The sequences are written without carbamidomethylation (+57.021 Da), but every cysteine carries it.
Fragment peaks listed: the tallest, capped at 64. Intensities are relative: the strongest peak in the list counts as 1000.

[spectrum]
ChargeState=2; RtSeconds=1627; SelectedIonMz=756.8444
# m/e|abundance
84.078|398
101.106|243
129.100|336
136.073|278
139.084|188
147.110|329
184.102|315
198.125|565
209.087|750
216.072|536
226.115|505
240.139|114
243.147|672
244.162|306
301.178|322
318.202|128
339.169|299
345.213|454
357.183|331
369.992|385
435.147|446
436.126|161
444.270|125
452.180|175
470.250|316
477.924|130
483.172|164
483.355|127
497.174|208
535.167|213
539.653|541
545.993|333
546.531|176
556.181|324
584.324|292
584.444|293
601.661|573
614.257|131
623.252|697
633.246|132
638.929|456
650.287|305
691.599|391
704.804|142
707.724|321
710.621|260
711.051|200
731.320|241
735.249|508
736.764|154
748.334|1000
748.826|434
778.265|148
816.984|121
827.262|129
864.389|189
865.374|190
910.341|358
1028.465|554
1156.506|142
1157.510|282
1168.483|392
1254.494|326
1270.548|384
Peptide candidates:
  NKNEYCMEVTPK [almost certain, 99%]
Modified residues: only the fixed ones; Molecular formula: C63H101N17O22S2; Error: -0.4 ppm; Share of listed intensity explained: 25%; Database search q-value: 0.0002; From protein: UTP--glucose-1-phosphate uridylyltransferase (L484_007784, W9S3E1); Location: 247-258; Residues whose order the peaks leave open: N1-K2, E4-Y5, C6-V9
Ions assigned: {"147.11": "y1", "244.16": "y2", "345.21": "y3", "864.39": "y7", "1156.51": "y9", "1270.55": "y10", "243.15": "b2", "357.18": "b3", "1168.48": "b9", "226.12": "b2-NH3", "748.33": "p-NH3(2+)", "101.11": "immonium K", "136.07": "immonium Y"}

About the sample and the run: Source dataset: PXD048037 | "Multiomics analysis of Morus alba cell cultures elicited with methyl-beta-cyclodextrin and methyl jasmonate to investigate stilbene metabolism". The origin of the sample is Morus alba. Recorded for this sample: material: suspension culture cells; extract: total protein, phenol extraction, tryptic digest; time: 24 h. The sample was digested using trypsin. Fragmentation by CID; spectra measured on 6550 iFunnel Q-TOF LC/MS.